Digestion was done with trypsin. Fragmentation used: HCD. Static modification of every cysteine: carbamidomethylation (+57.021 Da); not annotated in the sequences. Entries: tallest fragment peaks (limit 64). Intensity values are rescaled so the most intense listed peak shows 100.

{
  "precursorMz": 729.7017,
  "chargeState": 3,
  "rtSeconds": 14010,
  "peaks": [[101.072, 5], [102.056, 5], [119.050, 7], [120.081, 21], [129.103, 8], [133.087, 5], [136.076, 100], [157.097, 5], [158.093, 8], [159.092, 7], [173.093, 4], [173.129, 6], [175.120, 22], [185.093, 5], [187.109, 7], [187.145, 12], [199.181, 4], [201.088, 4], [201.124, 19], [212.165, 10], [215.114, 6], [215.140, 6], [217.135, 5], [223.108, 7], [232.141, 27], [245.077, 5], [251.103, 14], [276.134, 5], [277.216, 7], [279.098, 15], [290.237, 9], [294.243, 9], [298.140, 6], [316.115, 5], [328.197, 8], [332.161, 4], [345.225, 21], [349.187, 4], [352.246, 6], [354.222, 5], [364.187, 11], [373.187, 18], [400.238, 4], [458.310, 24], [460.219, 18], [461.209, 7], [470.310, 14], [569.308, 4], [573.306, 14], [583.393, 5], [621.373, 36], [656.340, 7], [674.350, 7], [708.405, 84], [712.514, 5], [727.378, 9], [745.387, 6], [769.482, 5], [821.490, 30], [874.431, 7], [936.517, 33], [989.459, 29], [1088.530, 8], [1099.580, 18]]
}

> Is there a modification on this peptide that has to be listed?
No reportable modification.

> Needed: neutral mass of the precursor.
2186.083 Da, which is the difference m/z − 1.00728 multiplied by 3.

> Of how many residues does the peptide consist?
It has 19 residues.

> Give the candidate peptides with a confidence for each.
  SPFQLTAEDVYDISYLLGR	99%

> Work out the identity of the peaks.
136.076 (imm Y); 708.405 (y6); 621.373 (y5); 936.517 (y8); 821.490 (y7); 989.459 (b9); 232.141 (y2); 458.310 (y4); 175.120 (y1); 345.225 (y3); 120.081 (imm F); 201.124 (internal IS); 373.187 (internal PFQ); 1099.580 (y9); 460.219 (b4); 279.098 (internal YD); 573.306 (b5); 251.103 (internal SY); 187.145 (internal LT-CO); 364.187 (internal ISY); 727.378 (b7-H2O); 328.197 (y3-NH3); 158.093 (y1-NH3); 1088.530 (b10); 674.350 (b6); 223.108 (internal SY-CO); 656.340 (b6-H2O); 874.431 (b8); 745.387 (b7); 215.140 (internal LT); 173.129 (internal IS-CO); 215.114 (y2-NH3); 276.134 (internal FQ); 245.077 (internal ED); 102.056 (imm E); 157.097 (a2); 316.115 (internal AED); 185.093 (b2); 101.072 (imm Q); 332.161 (b3); 173.093 (internal TA); 201.088 (internal AE)

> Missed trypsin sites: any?
No.